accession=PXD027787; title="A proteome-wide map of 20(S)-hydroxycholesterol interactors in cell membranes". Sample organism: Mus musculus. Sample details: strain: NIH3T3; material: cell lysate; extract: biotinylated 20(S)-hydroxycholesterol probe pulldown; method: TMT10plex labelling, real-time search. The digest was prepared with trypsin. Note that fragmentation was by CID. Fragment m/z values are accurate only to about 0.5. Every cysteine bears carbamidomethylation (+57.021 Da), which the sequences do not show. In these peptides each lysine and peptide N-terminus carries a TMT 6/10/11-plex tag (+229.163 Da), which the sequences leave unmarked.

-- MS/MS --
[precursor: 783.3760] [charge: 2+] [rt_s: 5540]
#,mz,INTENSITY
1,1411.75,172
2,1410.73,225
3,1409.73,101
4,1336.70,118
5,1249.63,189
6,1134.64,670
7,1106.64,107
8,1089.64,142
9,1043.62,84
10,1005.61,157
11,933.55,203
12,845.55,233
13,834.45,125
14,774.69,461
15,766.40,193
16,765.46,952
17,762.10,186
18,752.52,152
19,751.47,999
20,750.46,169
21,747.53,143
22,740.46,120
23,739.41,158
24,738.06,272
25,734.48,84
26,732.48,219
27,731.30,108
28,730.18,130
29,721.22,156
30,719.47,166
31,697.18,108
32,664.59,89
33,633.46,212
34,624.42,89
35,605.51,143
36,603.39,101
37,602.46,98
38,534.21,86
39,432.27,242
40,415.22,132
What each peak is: 432.27 -> y3 +PCR, 721.22 -> y5 +CE, 834.45 -> y6 +L, 933.55 -> y7 +V, 1089.64 -> y9 +GV, 1249.63 -> y10 +C, 534.21 -> b3 +SCG, 633.46 -> b4 +V, 732.48 -> b5 +V, 845.55 -> b6 +L, 1005.61 -> b7 +C, 1134.64 -> b8 +E, 415.22 -> y3-NH3, 605.51 -> a4, 1106.64 -> a8, 774.69 -> precursor-H2O++
Putative peptide: SCGVVLCEPCR
Conf.: high, 99%
Modified residues: only the fixed ones
Precursor mass error: +0.7 ppm
Bond coverage: 8 of 10
Precursor neutral mass: 1564.737 Da
Stretches of unproven order: P9-R11